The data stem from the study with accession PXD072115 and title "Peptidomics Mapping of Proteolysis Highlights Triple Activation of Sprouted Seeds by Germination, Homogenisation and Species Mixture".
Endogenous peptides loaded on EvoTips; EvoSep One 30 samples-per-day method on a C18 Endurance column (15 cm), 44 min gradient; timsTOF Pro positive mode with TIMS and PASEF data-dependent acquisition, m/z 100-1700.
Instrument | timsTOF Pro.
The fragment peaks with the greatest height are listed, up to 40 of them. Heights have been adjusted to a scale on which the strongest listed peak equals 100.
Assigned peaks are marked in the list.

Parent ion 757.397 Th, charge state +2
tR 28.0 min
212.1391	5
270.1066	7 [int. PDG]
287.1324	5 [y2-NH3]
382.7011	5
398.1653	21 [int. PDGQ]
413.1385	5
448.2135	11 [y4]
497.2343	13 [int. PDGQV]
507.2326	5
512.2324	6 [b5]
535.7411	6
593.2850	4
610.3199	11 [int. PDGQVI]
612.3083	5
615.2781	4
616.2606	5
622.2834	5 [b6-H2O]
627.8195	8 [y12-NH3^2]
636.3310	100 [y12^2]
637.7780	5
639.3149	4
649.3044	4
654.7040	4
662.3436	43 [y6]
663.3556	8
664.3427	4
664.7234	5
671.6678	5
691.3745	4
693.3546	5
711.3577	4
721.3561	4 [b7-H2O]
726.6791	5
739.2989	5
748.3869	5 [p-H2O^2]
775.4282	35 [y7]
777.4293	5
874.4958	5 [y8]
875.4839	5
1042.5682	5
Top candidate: ELPDGQVITIGSER [90%]
Modifications: none
Matched intensity: 70%
Backbone bonds with an ion: 6 of 13
Neutral mass: 1512.779 Da
Order taken from the database: E1-L2, P3-G5, T9-I10, G11-R14